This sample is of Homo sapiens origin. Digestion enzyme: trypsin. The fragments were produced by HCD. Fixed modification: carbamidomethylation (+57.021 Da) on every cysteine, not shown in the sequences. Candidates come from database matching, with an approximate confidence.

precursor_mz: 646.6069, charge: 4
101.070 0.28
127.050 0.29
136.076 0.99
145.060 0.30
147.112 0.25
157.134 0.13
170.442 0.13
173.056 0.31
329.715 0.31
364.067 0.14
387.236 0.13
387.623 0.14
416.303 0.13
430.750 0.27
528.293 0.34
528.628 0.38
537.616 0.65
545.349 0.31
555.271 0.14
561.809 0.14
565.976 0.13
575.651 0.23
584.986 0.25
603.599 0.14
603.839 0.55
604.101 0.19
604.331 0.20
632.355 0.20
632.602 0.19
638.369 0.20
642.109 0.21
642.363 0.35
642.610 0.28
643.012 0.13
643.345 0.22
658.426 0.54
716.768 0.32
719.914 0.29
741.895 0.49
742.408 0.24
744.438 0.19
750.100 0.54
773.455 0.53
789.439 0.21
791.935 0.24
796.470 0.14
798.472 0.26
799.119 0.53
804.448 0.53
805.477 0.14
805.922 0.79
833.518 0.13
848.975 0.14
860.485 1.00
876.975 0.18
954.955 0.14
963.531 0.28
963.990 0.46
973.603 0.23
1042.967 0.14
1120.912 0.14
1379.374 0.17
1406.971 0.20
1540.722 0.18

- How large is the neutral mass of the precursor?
  First m/z − 1.00728, then × 4: 2582.398 Da.

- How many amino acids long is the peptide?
  Number of residues: 21.

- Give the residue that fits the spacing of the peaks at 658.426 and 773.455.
  Measured gap 115.029 versus residue mass 115.027: a match to aspartate (D).

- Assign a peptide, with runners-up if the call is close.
  1. GDYTIRLQIRHEQISDLERLK (prob. 99%)

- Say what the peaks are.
  101.07 imm. Q
136.08 imm. Y
145.06 a2
147.11 y1
173.06 b2
329.72 y5 2+
387.24 y6 2+
416.30 y3
430.75 y7 2+
537.62 b13 3+
545.35 y4
603.60 y19 4+
604.33 b15 3+
632.36 y20 4+
632.60 y20 4+ 13C
642.11 parent-H2O 4+
642.36 parent-H2O 4+ 13C
642.61 parent-H2O 4+ 13C2
658.43 y5
741.90 b12 2+
750.10 y18 3+
773.46 y6
804.45 y19 3+
805.92 b13 2+
860.49 y7